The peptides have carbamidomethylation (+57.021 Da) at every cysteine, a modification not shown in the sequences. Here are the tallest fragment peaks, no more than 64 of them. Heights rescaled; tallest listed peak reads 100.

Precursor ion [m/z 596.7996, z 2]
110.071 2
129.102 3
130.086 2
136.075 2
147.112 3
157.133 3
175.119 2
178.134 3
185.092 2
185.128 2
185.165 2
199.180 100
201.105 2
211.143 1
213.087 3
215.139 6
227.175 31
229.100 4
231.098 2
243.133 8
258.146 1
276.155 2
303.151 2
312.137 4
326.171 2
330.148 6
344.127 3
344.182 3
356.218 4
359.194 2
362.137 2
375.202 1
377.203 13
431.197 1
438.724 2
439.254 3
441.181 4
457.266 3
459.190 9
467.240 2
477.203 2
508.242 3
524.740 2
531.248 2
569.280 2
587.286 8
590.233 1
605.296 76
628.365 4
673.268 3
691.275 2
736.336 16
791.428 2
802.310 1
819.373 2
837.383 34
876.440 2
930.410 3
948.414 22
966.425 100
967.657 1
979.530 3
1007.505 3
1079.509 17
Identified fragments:
y1 +K	147.112
y2 +E	276.155
y3 +T	377.203
y4 +M	508.242
y5 +P	605.296
y5++	303.151
y6 +M	736.336
y7 +T	837.383
y8 +E	966.425
y9 +I	1079.509
b2 +II	227.175
b3 +E	356.218
b4 +T	457.266
y1-H2O	129.102
y1-NH3	130.086
y2-H2O	258.146
y3-H2O	359.194
y5-H2O	587.286
y7-H2O	819.373
y8-H2O	948.414
y9-H2O++	531.248
b4-H2O	439.254
a2	199.180
internal MP-CO	201.105
internal ET-H2O	213.087
internal IE-CO	215.139
internal MP	229.100
internal ET	231.098
internal IE	243.133
internal TMP-H2O	312.137
internal IET-H2O	326.171
internal TMP	330.148
internal ETM-H2O	344.127
internal IET	344.182
internal ETM	362.137
internal ETMP	459.190
Call: IIETMPMTEK
Confidence in the match: 99%
Formula: C51H89N11O17S2
Mass error: -2.8 ppm
Intensity explained: 89%
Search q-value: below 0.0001
Protein: Acyl-CoA-binding domain-containing protein 5 (ACBD5, Q5T8D3)
Location: 124-133
Taxon: Homo sapiens

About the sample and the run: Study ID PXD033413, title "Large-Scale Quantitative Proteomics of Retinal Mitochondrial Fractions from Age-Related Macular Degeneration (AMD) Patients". Source organism: Homo sapiens. Recorded for this sample: material: retinal pigment epithelium, organelle-enriched fraction; clinical group: early AMD (Minnesota Grading System stage 2). The protease here was trypsin. What were the spectra measured on? Orbitrap Fusion Lumos.